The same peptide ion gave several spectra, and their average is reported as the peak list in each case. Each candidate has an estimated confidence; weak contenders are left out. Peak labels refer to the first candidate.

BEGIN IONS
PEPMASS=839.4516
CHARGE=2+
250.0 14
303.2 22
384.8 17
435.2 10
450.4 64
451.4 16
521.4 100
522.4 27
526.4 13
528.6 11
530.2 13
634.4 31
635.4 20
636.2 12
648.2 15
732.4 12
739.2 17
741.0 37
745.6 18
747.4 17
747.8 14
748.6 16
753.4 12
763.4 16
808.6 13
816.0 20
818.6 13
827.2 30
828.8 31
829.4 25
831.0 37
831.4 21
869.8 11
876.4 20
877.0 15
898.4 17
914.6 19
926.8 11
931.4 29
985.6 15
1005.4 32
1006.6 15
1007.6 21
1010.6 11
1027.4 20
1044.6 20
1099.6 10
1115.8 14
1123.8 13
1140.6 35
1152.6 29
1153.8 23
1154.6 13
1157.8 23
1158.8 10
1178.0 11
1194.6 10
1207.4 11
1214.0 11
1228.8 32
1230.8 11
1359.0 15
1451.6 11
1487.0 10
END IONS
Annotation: 303.2 [y2+ +QR], 450.4 [y3+ +F], 521.4 [y4+ +A], 634.4 [y5+ +L], 747.4 [y6+ +L], 876.4 [y7+ +E], 1005.4 [y8+ +E], 1152.6 [y9+ +F], 1451.6 [y12+ +NNA], 526.4 [b5+], 931.4 [b8+ +FEE], 1044.6 [b9+ +L], 1157.8 [b10+ +L], 1228.8 [b11+ +A], 914.6 [b8-NH3+], 1140.6 [b10-NH3+], 451.4 [y3+ isotope], 522.4 [y4+ isotope], 1006.6 [y8+ isotope], 1158.8 [b10+ isotope]
Sequences that fit:
1) LLNNAFEELLAFQR | 99%
Mods: none | Elemental formula: C77H120N20O22 | Theoretical neutral mass: 1676.8886 Da | Explained intensity: 44% | Backbone bonds with an ion: 9 of 13

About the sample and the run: The sample originates from Danio rerio. Fragmentation = CID. The fragment scans are low resolution (about ±0.5 m/z).